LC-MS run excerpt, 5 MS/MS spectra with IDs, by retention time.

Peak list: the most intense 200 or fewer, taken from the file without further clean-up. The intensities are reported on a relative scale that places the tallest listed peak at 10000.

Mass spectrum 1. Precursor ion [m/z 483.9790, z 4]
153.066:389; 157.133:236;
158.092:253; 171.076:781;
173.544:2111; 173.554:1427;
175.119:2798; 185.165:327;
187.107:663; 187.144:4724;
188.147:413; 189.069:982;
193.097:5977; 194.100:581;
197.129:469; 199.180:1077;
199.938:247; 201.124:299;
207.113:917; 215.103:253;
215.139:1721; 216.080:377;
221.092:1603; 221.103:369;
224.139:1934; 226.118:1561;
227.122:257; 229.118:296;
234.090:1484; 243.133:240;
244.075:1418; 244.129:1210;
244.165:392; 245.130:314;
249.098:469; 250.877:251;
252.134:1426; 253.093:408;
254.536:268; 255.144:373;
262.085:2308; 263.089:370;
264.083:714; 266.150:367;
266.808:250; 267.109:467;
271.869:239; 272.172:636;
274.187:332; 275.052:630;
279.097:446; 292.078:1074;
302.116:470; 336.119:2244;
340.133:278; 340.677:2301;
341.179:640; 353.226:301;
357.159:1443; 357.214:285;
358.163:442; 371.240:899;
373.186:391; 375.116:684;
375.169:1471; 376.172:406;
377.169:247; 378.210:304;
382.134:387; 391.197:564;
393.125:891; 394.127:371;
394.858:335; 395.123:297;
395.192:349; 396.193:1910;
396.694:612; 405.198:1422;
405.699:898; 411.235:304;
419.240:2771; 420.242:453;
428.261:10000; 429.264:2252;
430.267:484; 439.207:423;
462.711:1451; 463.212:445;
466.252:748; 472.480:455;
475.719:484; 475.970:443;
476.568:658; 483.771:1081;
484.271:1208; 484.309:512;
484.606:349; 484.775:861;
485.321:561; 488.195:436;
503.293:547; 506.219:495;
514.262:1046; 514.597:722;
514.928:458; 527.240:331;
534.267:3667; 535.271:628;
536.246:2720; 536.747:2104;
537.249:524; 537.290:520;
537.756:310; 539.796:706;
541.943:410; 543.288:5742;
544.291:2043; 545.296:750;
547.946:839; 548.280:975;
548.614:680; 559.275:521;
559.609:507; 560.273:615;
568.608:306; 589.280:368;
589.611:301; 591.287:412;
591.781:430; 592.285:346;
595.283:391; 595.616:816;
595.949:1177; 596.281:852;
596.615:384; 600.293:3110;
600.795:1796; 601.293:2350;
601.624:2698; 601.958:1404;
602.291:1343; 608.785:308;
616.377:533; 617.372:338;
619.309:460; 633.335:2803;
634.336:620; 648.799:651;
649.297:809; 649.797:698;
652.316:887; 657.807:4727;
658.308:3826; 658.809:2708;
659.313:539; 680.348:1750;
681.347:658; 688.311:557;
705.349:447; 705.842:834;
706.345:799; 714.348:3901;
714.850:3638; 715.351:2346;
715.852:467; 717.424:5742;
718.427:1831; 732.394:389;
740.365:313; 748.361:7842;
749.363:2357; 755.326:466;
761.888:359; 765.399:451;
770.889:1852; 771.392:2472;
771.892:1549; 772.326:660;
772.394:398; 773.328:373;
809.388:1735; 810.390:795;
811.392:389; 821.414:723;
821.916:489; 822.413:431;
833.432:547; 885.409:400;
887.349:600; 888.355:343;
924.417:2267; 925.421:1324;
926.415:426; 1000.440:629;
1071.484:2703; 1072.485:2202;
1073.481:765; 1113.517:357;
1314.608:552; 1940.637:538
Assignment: MC(cam)TLIDKFDEHDGPVR (99%)
Molecular formula: C82H129N23O27S2; Theoretical neutral mass: 1931.8870 Da; Mass error: -0.0 ppm; Cleavages seen: 14 of 15
Marked peaks: 158.092 is y1-17 | 175.119 is y1 | 187.144 is internal TL-28 | 188.147 is internal TL-28 isotope | 197.129 is internal PV | 201.124 is internal ID-28 | 215.139 is internal TL | 229.118 is internal ID | 234.090 is internal C(cam)T-28 | 244.075 is internal C(cam)T-18 | 244.129 is internal DK | 245.130 is internal DK isotope | 249.098 is internal EH-18 | 253.093 is internal HD | 262.085 is internal C(cam)T | 263.089 is internal C(cam)T isotope | 264.083 is a2 | 267.109 is internal EH | 274.187 is y2 | 292.078 is b2 | 340.677 is y6^2+ | 341.179 is y6^2+ isotope | 353.226 is y3-18 | 357.159 is internal C(cam)TL-18 | 357.214 is internal IDK | 358.163 is internal C(cam)TL-18 isotope | 371.240 is y3 | 375.116 is b3-18 | 375.169 is internal C(cam)TL | 376.172 is internal C(cam)TL isotope | 382.134 is internal DEH | 391.197 is internal DKF | 393.125 is b3 | 394.127 is b3 isotope | 396.193 is y7-18^2+ | 396.694 is y7-18^2+ isotope | 405.198 is y7^2+ | 405.699 is y7^2+ isotope | 411.235 is y4-17 | 428.261 is y4 | 429.264 is y4 isotope | 430.267 is y4 2nd isotope | 462.711 is y8^2+ | 463.212 is y8^2+ isotope | 476.568 is y12^3+ | 488.195 is b4-18 | 514.262 is y13^3+ | 514.597 is y13^3+ isotope | 514.928 is y13^3+ 2nd isotope | 527.240 is y9-18^2+ | 536.246 is y9^2+ | 536.747 is y9^2+ isotope | 537.249 is y9^2+ 2nd isotope | 537.756 is y9^2+ 3rd isotope | 543.288 is y5 | 544.291 is y5 isotope | 545.296 is y5 2nd isotope | 547.946 is y14^3+ | 548.280 is y14^3+ isotope | 548.614 is y14^3+ 2nd isotope | 591.287 is y10-18^2+ | 591.781 is y10-17^2+ | 592.285 is y10-17^2+ isotope | 600.293 is y10^2+ | 600.795 is y10^2+ isotope | 601.293 is y10^2+ 2nd isotope | 648.799 is y11-18^2+ | 649.297 is y11-17^2+ | 649.797 is y11-17^2+ isotope | 657.807 is y11^2+ | 658.308 is y11^2+ isotope | 658.809 is y11^2+ 2nd isotope | 659.313 is y11^2+ 3rd isotope | 680.348 is y6 | 681.347 is y6 isotope | 705.349 is y12-18^2+ | 705.842 is y12-17^2+ | 706.345 is y12-17^2+ isotope | 714.348 is y12^2+ | 714.850 is y12^2+ isotope | 715.351 is y12^2+ 2nd isotope | 715.852 is y12^2+ 3rd isotope | 761.888 is y13-18^2+ | 770.889 is y13^2+ | 771.392 is y13^2+ isotope | 771.892 is y13^2+ 2nd isotope | 772.394 is y13^2+ 3rd isotope | 809.388 is y7 | 810.390 is y7 isotope | 811.392 is y7 2nd isotope | 821.414 is y14^2+ | 821.916 is y14^2+ isotope | 822.413 is y14^2+ 2nd isotope | 924.417 is y8 | 925.421 is y8 isotope | 1071.484 is y9 | 1072.485 is y9 isotope | 1073.481 is y9 2nd isotope | 1314.608 is y11

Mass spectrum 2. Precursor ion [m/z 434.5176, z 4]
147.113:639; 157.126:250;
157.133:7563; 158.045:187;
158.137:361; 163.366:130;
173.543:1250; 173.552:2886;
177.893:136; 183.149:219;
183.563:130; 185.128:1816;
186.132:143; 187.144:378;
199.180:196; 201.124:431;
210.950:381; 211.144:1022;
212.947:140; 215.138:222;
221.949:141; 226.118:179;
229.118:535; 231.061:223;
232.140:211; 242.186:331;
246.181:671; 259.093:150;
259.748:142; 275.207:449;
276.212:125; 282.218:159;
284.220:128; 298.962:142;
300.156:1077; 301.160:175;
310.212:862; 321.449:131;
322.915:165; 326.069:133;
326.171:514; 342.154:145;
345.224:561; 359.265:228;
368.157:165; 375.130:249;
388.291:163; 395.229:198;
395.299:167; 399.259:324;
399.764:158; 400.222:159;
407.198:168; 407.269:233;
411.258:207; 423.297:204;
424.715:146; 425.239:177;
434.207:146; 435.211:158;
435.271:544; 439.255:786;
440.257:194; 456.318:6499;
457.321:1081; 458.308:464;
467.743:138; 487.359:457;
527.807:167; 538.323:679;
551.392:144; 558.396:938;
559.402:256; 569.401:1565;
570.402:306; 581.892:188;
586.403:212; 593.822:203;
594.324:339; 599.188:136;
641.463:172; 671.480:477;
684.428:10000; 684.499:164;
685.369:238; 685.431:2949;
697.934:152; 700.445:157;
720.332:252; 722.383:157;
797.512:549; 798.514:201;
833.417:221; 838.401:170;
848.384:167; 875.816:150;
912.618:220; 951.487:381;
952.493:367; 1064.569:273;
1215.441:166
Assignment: LTQTEHLGALLAVLKK (90%)
Molecular formula: C79H139N21O22; Theoretical neutral mass: 1734.0404 Da; Mass error: +0.5 ppm; Cleavages seen: 10 of 15
Marked peaks: 147.113 is y1 | 187.144 is a2 | 215.138 is b2 | 275.207 is y2 | 276.212 is y2 isotope | 326.171 is b3-17 | 388.291 is y3 | 487.359 is y4 | 558.396 is y5 | 559.402 is y5 isotope | 581.892 is y11^2+ | 671.480 is y6 | 912.618 is y9 | 951.487 is b9 | 952.493 is b9 isotope | 1064.569 is b10
Likely also present: ALDIPLVK [z=2] - 185.128 is b2 | 246.181 is y2 | 300.156 is b3 | 359.265 is y3 | 456.318 is y4 | 569.401 is y5 | 684.428 is y6 | 797.512 is y7

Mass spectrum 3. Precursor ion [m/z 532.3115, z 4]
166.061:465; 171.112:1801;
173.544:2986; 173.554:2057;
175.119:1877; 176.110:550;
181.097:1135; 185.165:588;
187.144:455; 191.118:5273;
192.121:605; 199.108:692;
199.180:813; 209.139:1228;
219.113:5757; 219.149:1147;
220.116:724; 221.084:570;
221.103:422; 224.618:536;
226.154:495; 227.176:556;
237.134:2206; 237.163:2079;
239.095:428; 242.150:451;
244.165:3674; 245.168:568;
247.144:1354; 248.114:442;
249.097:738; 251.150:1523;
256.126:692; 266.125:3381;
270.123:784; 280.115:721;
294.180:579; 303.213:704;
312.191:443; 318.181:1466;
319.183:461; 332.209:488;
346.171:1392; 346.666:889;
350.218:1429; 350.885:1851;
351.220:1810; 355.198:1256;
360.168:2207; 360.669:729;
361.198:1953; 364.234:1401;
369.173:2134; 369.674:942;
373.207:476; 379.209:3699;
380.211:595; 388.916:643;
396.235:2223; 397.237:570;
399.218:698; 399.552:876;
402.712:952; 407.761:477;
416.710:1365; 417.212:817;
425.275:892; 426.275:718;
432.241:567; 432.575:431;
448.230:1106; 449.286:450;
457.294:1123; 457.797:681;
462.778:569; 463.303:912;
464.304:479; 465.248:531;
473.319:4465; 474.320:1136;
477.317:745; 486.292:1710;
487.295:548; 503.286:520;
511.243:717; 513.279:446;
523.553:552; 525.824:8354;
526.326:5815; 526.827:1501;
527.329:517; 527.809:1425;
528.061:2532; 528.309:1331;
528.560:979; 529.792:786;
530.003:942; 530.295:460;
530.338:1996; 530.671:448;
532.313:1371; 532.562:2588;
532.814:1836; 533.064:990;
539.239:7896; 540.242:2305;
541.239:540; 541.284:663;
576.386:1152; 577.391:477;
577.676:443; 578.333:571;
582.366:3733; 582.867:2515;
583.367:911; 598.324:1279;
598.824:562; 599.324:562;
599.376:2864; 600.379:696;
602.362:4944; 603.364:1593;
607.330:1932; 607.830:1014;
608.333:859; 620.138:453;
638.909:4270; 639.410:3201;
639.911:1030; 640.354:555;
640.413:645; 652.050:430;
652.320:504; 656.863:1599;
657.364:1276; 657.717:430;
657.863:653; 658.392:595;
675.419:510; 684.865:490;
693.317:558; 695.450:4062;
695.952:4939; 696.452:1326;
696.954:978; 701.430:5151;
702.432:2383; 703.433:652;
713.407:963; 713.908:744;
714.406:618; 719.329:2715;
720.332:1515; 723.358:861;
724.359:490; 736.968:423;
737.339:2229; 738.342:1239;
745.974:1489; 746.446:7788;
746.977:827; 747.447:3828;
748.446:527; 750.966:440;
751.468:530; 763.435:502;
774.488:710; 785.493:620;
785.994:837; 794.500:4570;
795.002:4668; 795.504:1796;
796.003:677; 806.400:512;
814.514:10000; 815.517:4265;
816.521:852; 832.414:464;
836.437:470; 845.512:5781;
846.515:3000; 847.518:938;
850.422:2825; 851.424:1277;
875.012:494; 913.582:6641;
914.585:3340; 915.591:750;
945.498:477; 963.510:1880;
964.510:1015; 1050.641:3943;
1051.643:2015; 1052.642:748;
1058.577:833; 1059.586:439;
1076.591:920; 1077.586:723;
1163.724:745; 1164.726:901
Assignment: HQIC(cam)PTLLIHVIVEGLKR (99%)
Molecular formula: C96H164N28O24S; Theoretical neutral mass: 2125.2194 Da; Mass error: -1.2 ppm; Cleavages seen: 15 of 17
Marked peaks: 171.112 is internal GL | 175.119 is y1 | 181.097 is internal PT-18 | 199.108 is internal PT | 199.180 is internal LL-28 | 209.139 is internal HV-28 | 227.176 is internal LL | 237.134 is internal HV | 237.163 is y4^2+ | 242.150 is internal QI | 248.114 is b2-18 | 249.097 is b2-17 | 251.150 is internal IH | 266.125 is b2 | 270.123 is b4^2+ | 294.180 is internal PTL-18 | 303.213 is y2 | 312.191 is internal PTL | 350.218 is internal IHV | 350.885 is y9^3+ | 351.220 is y9^3+ isotope | 360.168 is b6-18^2+ | 360.669 is b6-18^2+ isotope | 361.198 is b3-18 | 364.234 is internal LIH | 369.173 is b6^2+ | 369.674 is b6^2+ isotope | 379.209 is b3 | 380.211 is b3 isotope | 407.761 is y7^2+ | 416.710 is b7-18^2+ | 417.212 is b7-18^2+ isotope | 425.275 is internal PTLL | 449.286 is internal HVIV | 457.294 is y8^2+ | 457.797 is y8^2+ isotope | 463.303 is internal LIHV | 464.304 is internal LIHV isotope | 473.319 is y4 | 474.320 is y4 isotope | 477.317 is internal LLIH | 511.243 is a4 | 525.824 is y9^2+ | 526.326 is y9^2+ isotope | 526.827 is y9^2+ 2nd isotope | 527.329 is y9^2+ 3rd isotope | 527.809 is parent-18^4+ | 528.061 is parent-17^4+ | 528.309 is parent-17^4+ isotope | 528.560 is parent-17^4+ 2nd isotope | 529.792 is b9-18^2+ | 530.003 is y14^3+ | 530.295 is b9-18^2+ isotope | 532.313 is parent^4+ | 532.562 is parent^4+ isotope | 532.814 is parent^4+ 2nd isotope | 533.064 is parent^4+ 3rd isotope | 539.239 is b4 | 540.242 is b4 isotope | 582.366 is y10^2+ | 582.867 is y10^2+ isotope | 583.367 is y10^2+ 2nd isotope | 598.324 is b10-18^2+ | 598.824 is b10-18^2+ isotope | 599.324 is b10-18^2+ 2nd isotope | 602.362 is y5 | 603.364 is y5 isotope | 607.330 is b10^2+ | 607.830 is b10^2+ isotope | 608.333 is b10^2+ 2nd isotope | 638.909 is y11^2+ | 639.410 is y11^2+ isotope | 639.911 is y11^2+ 2nd isotope | 640.413 is y11^2+ 3rd isotope | 656.863 is b11^2+ | 657.364 is b11^2+ isotope | 657.863 is b11^2+ 2nd isotope | 675.419 is internal PTLLIH | 695.450 is y12^2+ | 695.952 is y12^2+ isotope | 696.452 is y12^2+ 2nd isotope | 696.954 is y12^2+ 3rd isotope | 701.430 is y6 | 702.432 is y6 isotope | 703.433 is y6 2nd isotope | 713.407 is b12^2+ | 713.908 is b12^2+ isotope | 714.406 is b12^2+ 2nd isotope | 719.329 is b6-18 | 720.332 is b6-18 isotope | 736.968 is y13-18^2+ | 737.339 is b6 | 738.342 is b6 isotope | 745.974 is y13^2+ | 785.493 is y14-18^2+ | 785.994 is y14-17^2+ | 794.500 is y14^2+ | 795.002 is y14^2+ isotope | 795.504 is y14^2+ 2nd isotope | 796.003 is y14^2+ 3rd isotope | 814.514 is y7 | 815.517 is y7 isotope | 816.521 is y7 2nd isotope | 832.414 is b7-18 | 850.422 is b7 | 851.424 is b7 isotope | 913.582 is y8 | 914.585 is y8 isotope | 915.591 is y8 2nd isotope | 945.498 is b8-18 | 963.510 is b8 | 964.510 is b8 isotope | 1050.641 is y9 | 1051.643 is y9 isotope | 1052.642 is y9 2nd isotope | 1058.577 is b9-18 | 1059.586 is b9-18 isotope | 1076.591 is b9 | 1077.586 is b9 isotope | 1163.724 is y10 | 1164.726 is y10 isotope

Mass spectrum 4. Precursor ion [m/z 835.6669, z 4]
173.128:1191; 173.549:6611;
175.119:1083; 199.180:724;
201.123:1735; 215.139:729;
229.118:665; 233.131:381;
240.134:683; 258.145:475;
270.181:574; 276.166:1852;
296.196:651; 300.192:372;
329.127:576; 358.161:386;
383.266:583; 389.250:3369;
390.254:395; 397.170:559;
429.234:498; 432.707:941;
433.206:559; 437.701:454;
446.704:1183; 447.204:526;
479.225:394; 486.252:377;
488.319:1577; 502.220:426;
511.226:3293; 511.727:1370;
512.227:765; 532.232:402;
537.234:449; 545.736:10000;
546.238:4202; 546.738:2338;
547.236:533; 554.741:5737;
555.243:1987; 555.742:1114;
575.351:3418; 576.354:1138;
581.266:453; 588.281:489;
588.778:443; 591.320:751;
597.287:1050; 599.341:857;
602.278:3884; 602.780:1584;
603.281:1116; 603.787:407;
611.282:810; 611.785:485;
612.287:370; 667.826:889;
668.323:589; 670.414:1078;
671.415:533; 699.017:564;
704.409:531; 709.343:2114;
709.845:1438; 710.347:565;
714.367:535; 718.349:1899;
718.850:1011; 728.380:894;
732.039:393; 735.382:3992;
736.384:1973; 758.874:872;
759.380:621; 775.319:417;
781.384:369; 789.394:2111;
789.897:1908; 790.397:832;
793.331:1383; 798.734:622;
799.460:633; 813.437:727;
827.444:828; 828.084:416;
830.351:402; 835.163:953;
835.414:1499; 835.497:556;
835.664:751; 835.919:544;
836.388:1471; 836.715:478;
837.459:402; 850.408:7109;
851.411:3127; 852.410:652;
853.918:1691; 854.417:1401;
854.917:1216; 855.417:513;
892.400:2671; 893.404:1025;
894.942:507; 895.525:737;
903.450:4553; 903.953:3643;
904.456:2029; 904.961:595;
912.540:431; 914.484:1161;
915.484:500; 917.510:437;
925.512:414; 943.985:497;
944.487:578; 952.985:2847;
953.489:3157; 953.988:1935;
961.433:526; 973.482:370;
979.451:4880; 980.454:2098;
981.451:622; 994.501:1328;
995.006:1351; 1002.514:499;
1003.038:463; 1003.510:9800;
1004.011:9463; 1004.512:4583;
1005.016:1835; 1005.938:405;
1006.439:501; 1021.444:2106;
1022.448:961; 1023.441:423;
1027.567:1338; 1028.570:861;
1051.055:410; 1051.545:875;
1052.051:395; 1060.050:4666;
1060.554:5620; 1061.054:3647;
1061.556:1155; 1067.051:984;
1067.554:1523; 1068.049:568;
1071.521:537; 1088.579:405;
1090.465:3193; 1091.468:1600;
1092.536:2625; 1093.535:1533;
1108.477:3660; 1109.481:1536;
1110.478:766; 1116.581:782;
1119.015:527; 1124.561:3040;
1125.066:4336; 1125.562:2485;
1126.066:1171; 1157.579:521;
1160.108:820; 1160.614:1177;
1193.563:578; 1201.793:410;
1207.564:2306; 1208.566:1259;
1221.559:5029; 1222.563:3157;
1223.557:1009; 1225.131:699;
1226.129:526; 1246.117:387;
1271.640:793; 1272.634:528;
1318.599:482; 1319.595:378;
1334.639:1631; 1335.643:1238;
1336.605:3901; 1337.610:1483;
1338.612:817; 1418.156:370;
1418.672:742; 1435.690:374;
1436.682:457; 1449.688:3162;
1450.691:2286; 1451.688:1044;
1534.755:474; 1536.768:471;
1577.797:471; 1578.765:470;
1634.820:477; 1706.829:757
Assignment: M(ox)LC(cam)RDTVESLITVVEKLEDLEDC(cam)SVLTR (99%)
Molecular formula: C139H239N37O51S3; Theoretical neutral mass: 3338.6408 Da; Mass error: -0.7 ppm; Cleavages seen: 22 of 27
Marked peaks: 173.128 is internal TV-28 | 175.119 is y1 | 201.123 is internal TV | 215.139 is internal IT | 229.118 is internal VE | 233.131 is a2 | 240.134 is internal EK-18 | 258.145 is internal EK | 276.166 is y2 | 300.192 is internal TVV | 358.161 is internal LED | 389.250 is y3 | 390.254 is y3 isotope | 397.170 is b6^2+ | 429.234 is internal VESL | 437.701 is b7-18^2+ | 446.704 is b7^2+ | 447.204 is b7^2+ isotope | 486.252 is internal KLED | 488.319 is y4 | 502.220 is b8-18^2+ | 511.226 is b8^2+ | 511.727 is b8^2+ isotope | 512.227 is b8^2+ 2nd isotope | 545.736 is b9-18^2+ | 546.238 is b9-18^2+ isotope | 546.738 is b9-18^2+ 2nd isotope | 547.236 is b9-18^2+ 3rd isotope | 554.741 is b9^2+ | 555.243 is b9^2+ isotope | 555.742 is b9^2+ 2nd isotope | 575.351 is y5 | 576.354 is y5 isotope | 602.278 is b10-18^2+ | 602.780 is b10-18^2+ isotope | 603.281 is b10-18^2+ 2nd isotope | 603.787 is b10-18^2+ 3rd isotope | 611.282 is b10^2+ | 611.785 is b10^2+ isotope | 612.287 is b10^2+ 2nd isotope | 667.826 is b11^2+ | 668.323 is b11^2+ isotope | 709.343 is b12-18^2+ | 709.845 is b12-18^2+ isotope | 710.347 is b12-18^2+ 2nd isotope | 718.349 is b12^2+ | 718.850 is b12^2+ isotope | 735.382 is y6 | 736.384 is y6 isotope | 758.874 is b13-18^2+ | 759.380 is b13-18^2+ isotope | 775.319 is b6-18 | 789.394 is y13^2+ | 789.897 is y13^2+ isotope | 790.397 is y13^2+ 2nd isotope | 793.331 is b6 | 835.664 is parent^4+ | 835.919 is parent^4+ isotope | 850.408 is y7 | 851.411 is y7 isotope | 852.410 is y7 2nd isotope | 853.918 is y14^2+ | 854.417 is y14^2+ isotope | 854.917 is y14^2+ 2nd isotope | 855.417 is y14^2+ 3rd isotope | 892.400 is b7 | 893.404 is b7 isotope | 894.942 is y15-17^2+ | 903.450 is y15^2+ | 903.953 is y15^2+ isotope | 904.456 is y15^2+ 2nd isotope | 904.961 is y15^2+ 3rd isotope | 943.985 is y16-18^2+ | 944.487 is y16-18^2+ isotope | 952.985 is y16^2+ | 953.489 is y16^2+ isotope | 953.988 is y16^2+ 2nd isotope | 961.433 is y8-18 | 979.451 is y8 | 980.454 is y8 isotope | 981.451 is y8 2nd isotope | 994.501 is y17-18^2+ | 995.006 is y17-18^2+ isotope | 1003.510 is y17^2+ | 1004.011 is y17^2+ isotope | 1004.512 is y17^2+ 2nd isotope | 1005.016 is y17^2+ 3rd isotope | 1021.444 is b8 | 1022.448 is b8 isotope | 1051.055 is y18-18^2+ | 1051.545 is y18-17^2+ | 1052.051 is y18-17^2+ isotope | 1060.050 is y18^2+ | 1060.554 is y18^2+ isotope | 1061.054 is y18^2+ 2nd isotope | 1061.556 is y18^2+ 3rd isotope | 1067.051 is b18^2+ | 1067.554 is b18^2+ isotope | 1068.049 is b18^2+ 2nd isotope | 1090.465 is b9-18 | 1091.468 is b9-18 isotope | 1092.536 is y9 | 1093.535 is y9 isotope | 1108.477 is b9 | 1109.481 is b9 isotope | 1110.478 is b9 2nd isotope | 1124.561 is b19^2+ | 1125.066 is b19^2+ isotope | 1125.562 is b19^2+ 2nd isotope | 1126.066 is b19^2+ 3rd isotope | 1160.108 is y20^2+ | 1160.614 is y20^2+ isotope | 1193.563 is a10 | 1207.564 is y10 | 1208.566 is y10 isotope | 1221.559 is b10 | 1222.563 is b10 isotope | 1223.557 is b10 2nd isotope | 1318.599 is y11-18 | 1319.595 is y11-18 isotope | 1334.639 is b11 | 1335.643 is b11 isotope | 1336.605 is y11 | 1337.610 is y11 isotope | 1338.612 is y11 2nd isotope | 1418.156 is b24-17^2+ | 1418.672 is b12-17 | 1435.690 is b12 | 1436.682 is b12 isotope | 1449.688 is y12 | 1450.691 is y12 isotope | 1451.688 is y12 2nd isotope | 1534.755 is b13 | 1577.797 is y13 | 1706.829 is y14

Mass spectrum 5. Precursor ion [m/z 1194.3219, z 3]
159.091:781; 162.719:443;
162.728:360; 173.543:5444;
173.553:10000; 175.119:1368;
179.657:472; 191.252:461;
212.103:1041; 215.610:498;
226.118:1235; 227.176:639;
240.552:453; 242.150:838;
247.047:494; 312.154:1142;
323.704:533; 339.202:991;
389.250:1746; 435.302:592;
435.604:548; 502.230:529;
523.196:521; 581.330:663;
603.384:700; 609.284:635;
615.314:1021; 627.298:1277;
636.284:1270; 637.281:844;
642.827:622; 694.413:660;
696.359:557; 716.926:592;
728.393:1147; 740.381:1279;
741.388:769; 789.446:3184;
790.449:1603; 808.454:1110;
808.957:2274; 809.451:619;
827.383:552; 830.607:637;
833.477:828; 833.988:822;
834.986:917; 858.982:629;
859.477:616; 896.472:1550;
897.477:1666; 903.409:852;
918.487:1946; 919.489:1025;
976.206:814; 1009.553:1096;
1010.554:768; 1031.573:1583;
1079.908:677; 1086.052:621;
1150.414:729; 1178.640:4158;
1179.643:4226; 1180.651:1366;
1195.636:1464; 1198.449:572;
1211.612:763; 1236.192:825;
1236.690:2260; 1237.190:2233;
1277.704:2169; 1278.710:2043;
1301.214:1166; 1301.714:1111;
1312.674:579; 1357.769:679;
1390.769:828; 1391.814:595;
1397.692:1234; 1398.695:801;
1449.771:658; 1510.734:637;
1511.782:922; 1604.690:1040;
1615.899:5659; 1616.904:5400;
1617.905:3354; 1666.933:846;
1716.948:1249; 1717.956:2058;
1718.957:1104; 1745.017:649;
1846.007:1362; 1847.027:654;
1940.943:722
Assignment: LSDPVDLGVISDWLLLQTPQLVFLEGETITLR (99%)
Molecular formula: C165H266N38O50; Theoretical neutral mass: 3579.9440 Da; Mass error: -0.0 ppm; Cleavages seen: 16 of 31
Marked peaks: 159.091 is imm(W) | 175.119 is y1 | 312.154 is internal DPV | 339.202 is internal PQL | 389.250 is y3 | 502.230 is internal ISDW | 581.330 is internal PVDLGV | 603.384 is y5 | 609.284 is b6-18 | 627.298 is b6 | 740.381 is b7 | 741.388 is b7 isotope | 789.446 is y7 | 790.449 is y7 isotope | 808.454 is y14^2+ | 858.982 is y15^2+ | 859.477 is y15^2+ isotope | 896.472 is b9 | 897.477 is b9 isotope | 918.487 is y8 | 919.489 is y8 isotope | 1009.553 is b10 | 1010.554 is b10 isotope | 1031.573 is y9 | 1178.640 is y10 | 1179.643 is y10 isotope | 1180.651 is y10 2nd isotope | 1211.612 is b12 | 1277.704 is y11 | 1278.710 is y11 isotope | 1397.692 is b13 | 1398.695 is b13 isotope | 1615.899 is y14 | 1616.904 is y14 isotope | 1617.905 is y14 2nd isotope | 1716.948 is y15 | 1717.956 is y15 isotope | 1718.957 is y15 2nd isotope

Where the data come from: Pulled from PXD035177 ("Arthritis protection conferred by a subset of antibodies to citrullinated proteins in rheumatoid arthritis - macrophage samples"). In terms of species, the sample is from Mus musculus. Enzyme: trypsin. Fragmentation: HCD; instrument: Orbitrap Fusion Lumos.